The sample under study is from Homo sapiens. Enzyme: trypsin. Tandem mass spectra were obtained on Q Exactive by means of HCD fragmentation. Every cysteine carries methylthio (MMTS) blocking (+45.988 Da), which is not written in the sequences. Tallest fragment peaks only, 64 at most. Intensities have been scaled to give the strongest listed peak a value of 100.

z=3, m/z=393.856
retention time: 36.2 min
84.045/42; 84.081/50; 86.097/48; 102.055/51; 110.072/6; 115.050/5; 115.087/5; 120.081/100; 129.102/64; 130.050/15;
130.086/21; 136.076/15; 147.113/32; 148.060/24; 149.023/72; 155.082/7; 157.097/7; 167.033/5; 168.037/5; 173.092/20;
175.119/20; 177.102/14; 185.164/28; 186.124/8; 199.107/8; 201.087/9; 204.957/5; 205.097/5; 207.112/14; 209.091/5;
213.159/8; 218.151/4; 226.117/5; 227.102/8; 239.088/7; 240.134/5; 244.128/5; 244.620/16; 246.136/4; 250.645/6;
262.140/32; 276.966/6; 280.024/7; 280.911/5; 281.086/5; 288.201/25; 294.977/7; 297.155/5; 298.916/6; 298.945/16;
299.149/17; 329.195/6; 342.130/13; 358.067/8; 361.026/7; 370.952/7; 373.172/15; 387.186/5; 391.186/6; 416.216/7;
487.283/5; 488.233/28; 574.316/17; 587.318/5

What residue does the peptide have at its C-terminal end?
K, that is, lysine.

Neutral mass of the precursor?
Evaluating 3 × (m/z − 1.00728) gives 1178.546 Da.

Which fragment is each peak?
{"y1 +K": 147.113, "y2 +D": 262.140, "y3 +E": 391.186, "y4 +P": 488.233, "y4++": 244.620, "b2 +GK": 186.124, "b4 +ET": 416.216, "y1-H2O": 129.102, "y1-NH3": 130.086, "y2-H2O": 244.128, "y3-H2O": 373.172, "b3-H2O": 297.155, "internal PED": 342.130, "E-H2O immonium": 84.045, "K-NH3 immonium": 84.081, "E immonium": 102.055, "F immonium": 120.081}

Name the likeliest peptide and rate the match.
  GKETFEPEDK, probability 0.99

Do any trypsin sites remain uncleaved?
Missed after K2; count 1.

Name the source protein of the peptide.
DNA-directed RNA polymerase I subunit RPA34 (POLR1G, O15446), residues 258 to 267.

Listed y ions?
y1, y2, y3 and y4.